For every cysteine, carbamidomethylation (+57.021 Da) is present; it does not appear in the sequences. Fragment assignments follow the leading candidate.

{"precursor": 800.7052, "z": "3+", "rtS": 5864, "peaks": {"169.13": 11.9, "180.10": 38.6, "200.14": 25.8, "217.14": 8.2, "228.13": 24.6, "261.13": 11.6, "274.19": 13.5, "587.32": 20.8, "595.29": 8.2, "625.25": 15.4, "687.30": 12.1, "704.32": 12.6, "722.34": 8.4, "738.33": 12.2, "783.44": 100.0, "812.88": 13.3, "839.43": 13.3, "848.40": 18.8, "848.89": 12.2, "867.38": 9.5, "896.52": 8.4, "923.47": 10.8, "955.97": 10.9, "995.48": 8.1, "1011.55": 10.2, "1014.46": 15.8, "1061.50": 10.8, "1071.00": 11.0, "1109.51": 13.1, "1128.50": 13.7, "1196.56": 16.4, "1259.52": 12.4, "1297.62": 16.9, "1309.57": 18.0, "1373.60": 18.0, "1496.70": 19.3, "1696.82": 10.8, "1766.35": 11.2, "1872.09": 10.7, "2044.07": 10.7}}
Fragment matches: y_4+ at 595.29; y_7+ at 923.47; y_9+ at 1109.51; y_10+ at 1196.56; y_11+ at 1297.62; y_13+ at 1496.70; y_14++ at 812.88; y_15++ at 848.40; b_2+ at 261.13; y_12-H2O++ at 704.32; y_19-H2O++ at 1061.50; b_6-H2O+ at 687.30
Hits:
* LM[Oxidation]DDTIAQAQTSGEAEKWFDK (90%)
Molecular formula: C103H158N26O38S; Theoretical neutral mass: 2399.0951 Da; Mass error: -0.6 ppm; Measured neutral mass: 2399.094 Da; Order not fixed by the main ion series: L1-M2, D3-I6, A9-Q10, G13-E14, A15-K17, W18-K21
Probably co-isolated: LLTTCDIPVPTDVR/2 at m/z 800.43, with y_2+ at 274.19; y_5+ at 587.32; y_7+ at 783.44; y_8+ at 896.52; y_9+ at 1011.55

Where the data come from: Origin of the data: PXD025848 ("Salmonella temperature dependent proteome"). Sample source (organism): Salmonella enterica subsp. enterica serovar Typhimurium str. 14028S. Sample conditions: strain: 14028s (NCTC 12023); genotype: wild type; material: whole cell lysate; treatment: growth temperature 20 °C; medium: LB medium. Digestion of the proteins employed trypsin. Mass spectrometer: Q Exactive.